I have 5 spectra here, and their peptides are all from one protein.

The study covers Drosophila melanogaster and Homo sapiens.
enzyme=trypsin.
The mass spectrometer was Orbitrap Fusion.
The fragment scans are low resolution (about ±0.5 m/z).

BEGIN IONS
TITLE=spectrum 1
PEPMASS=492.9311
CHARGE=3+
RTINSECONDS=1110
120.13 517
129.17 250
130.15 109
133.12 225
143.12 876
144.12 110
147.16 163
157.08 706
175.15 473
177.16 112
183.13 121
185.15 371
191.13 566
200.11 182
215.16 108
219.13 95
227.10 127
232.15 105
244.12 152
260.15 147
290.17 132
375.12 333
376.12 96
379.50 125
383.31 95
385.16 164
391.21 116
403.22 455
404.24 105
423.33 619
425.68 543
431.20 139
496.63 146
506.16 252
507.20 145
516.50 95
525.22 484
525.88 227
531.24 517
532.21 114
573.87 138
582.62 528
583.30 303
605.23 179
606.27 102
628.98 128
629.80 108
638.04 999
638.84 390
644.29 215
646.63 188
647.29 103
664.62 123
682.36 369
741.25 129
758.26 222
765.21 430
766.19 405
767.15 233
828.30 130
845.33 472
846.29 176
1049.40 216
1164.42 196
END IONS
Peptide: LAQDGFSNIKLDR, very strong
Explained peaks: y1 at 175.15, y2 at 290.17, y3 at 403.22, y4 at 531.24, y5 at 644.29, y7 at 845.33, y7++ at 423.33, y8++ at 496.63, y9++ at 525.22, y10++ at 582.62, y11++ at 647.29, y12++ at 682.36, b2 at 185.15, y10-H2O++ at 573.87, a2 or y1-H2O at 157.08, imm(F) at 120.13, y3 13C at 404.24, y4 13C at 532.21, y7 13C at 846.29

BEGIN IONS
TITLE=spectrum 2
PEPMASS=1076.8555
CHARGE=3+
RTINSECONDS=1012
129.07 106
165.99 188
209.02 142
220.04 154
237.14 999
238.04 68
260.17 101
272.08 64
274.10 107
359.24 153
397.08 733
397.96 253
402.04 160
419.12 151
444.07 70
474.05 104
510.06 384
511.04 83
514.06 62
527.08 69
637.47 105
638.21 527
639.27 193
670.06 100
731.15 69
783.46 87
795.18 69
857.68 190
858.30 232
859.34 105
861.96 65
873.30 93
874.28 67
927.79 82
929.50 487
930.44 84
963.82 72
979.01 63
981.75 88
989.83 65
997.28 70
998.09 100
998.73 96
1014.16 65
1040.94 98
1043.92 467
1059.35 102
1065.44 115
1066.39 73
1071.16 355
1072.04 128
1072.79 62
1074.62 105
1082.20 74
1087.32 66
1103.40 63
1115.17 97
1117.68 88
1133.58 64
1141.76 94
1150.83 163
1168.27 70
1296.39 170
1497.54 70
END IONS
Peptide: VHC[Carbamidomethyl]IQPC[Carbamidomethyl]ADSVKDETISSNSAPTKEDVLK, very strong
Explained peaks: y2 at 260.17, y3 at 359.24, y8 at 929.50, y18++ at 981.75, y20++ at 1074.62, y24++ at 1296.39, y27+++ at 998.09, y28+++ at 1043.92, b2 at 237.14, b3 at 397.08, b4 at 510.06, b5 at 638.21, b16++ at 927.79, b20++ at 1115.17, b21++ at 1150.83, y1-H2O at 129.07, b2-NH3 at 220.04, b15-H2O++ at 861.96, a2 at 209.02, b3 13C at 397.96, b4 13C at 511.04, b5 13C at 639.27, y8 13C at 930.44

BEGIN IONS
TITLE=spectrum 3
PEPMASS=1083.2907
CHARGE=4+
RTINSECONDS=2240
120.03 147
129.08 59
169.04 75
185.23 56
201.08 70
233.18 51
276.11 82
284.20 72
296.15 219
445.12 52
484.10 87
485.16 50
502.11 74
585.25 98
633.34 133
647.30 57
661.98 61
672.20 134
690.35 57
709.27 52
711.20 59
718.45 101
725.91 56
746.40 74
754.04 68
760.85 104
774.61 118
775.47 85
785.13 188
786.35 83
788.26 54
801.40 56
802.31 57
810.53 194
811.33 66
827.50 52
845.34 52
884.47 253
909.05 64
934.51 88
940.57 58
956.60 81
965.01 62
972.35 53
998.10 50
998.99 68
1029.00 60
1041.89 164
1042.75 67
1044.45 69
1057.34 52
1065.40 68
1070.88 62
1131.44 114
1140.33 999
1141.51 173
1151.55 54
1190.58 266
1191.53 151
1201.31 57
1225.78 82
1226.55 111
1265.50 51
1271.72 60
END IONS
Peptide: VTIMGYDEKLDILGAFIATPVSSGYC[Carbamidomethyl]LGSSNWVLSTAHEK, very strong
Explained peaks: y2 at 276.11, y4 at 484.10, y5 at 585.25, y6 at 672.20, y7 at 785.13, y8 at 884.47, y11 at 1271.72, y19++ at 1041.89, y21++ at 1140.33, y22++ at 1190.58, y23++ at 1226.55, b2 at 201.08, b4 at 445.12, b5 at 502.11, b11 at 1265.50, b11++ at 633.34, b13++ at 746.40, b15++ at 810.53, b17++ at 940.57, y1-H2O at 129.08, b3-H2O at 296.15, b6-H2O at 647.30, y21-NH3++ or y21-H2O++ at 1131.44, imm(F) at 120.03

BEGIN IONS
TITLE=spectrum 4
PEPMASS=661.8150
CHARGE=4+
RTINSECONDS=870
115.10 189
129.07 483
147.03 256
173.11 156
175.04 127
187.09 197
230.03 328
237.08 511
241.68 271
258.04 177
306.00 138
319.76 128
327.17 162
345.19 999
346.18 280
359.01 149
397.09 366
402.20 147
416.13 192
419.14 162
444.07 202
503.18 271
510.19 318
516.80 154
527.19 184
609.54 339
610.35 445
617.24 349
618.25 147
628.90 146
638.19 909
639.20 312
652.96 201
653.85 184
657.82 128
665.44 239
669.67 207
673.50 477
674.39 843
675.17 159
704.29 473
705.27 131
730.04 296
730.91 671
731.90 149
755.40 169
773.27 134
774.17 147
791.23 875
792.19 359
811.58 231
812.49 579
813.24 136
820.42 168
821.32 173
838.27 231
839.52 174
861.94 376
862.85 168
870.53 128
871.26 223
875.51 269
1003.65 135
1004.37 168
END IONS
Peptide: VHC[Carbamidomethyl]IQPC[Carbamidomethyl]ADSVKDETISSNSAPTK, very strong
Explained peaks: y1 at 147.03, y3 at 345.19, y3++ at 173.11, y4 at 416.13, y5 at 503.18, y6 at 617.24, y7 at 704.29, y8 at 791.23, y17++ at 875.51, y19++ at 1004.37, b2 at 237.08, b3 at 397.09, b4 at 510.19, b5 at 638.19, b5++ at 319.76, b14++ at 820.42, y1-H2O at 129.07, y3-H2O at 327.17, b15-H2O++ at 861.94, y6 13C at 618.25, b5 13C at 639.20, y7 13C at 705.27, y8 13C at 792.19

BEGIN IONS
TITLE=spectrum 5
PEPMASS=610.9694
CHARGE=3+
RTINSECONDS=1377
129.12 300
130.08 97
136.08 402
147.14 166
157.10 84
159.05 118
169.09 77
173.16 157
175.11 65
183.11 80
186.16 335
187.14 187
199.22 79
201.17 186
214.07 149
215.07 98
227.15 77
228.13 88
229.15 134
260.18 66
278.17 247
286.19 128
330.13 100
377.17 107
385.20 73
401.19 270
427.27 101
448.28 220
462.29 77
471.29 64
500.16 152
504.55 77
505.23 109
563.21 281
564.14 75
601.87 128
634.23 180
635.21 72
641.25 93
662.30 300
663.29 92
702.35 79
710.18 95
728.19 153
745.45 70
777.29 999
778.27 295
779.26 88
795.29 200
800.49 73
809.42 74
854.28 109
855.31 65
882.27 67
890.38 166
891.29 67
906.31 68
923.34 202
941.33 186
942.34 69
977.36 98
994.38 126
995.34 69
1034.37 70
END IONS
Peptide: NVKYEYGSIDVDAVMK, very strong
Explained peaks: y1 at 147.14, y2 at 278.17, y3 at 377.17, y4 at 448.28, y5 at 563.21, y6 at 662.30, y7 at 777.29, y8 at 890.38, y9 at 977.36, y10 at 1034.37, y13++ at 745.45, y14++ at 809.42, b2 at 214.07, b4 at 505.23, b5 at 634.23, b7 at 854.28, b8 at 941.33, b8++ at 471.29, b13++ at 728.19, y1-H2O at 129.12, y2-H2O at 260.18, y14-H2O++ at 800.49, b8-H2O at 923.34, b8-H2O++ at 462.29, a2 at 186.16, imm(Y) at 136.08, y5 13C at 564.14, b5 13C at 635.21, y6 13C at 663.29, y7 13C at 778.27, b7 13C at 855.31, y8 13C at 891.29, b8 13C at 942.34

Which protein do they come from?
Integrator complex subunit 9 (IntS9, Q95TS5, Drosophila melanogaster).

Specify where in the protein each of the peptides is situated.
VTIMGYDEKLDILGAFIATPVSSGYCLGSSNWVLSTAHEK (193-232), VHCIQPCADSVKDETISSNSAPTK (548-571), VHCIQPCADSVKDETISSNSAPTKEDVLK (548-576), NVKYEYGSIDVDAVMK (577-592), LAQDGFSNIKLDR (594-606).

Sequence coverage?
The covered part amounts to 98 of 654 residues (15%).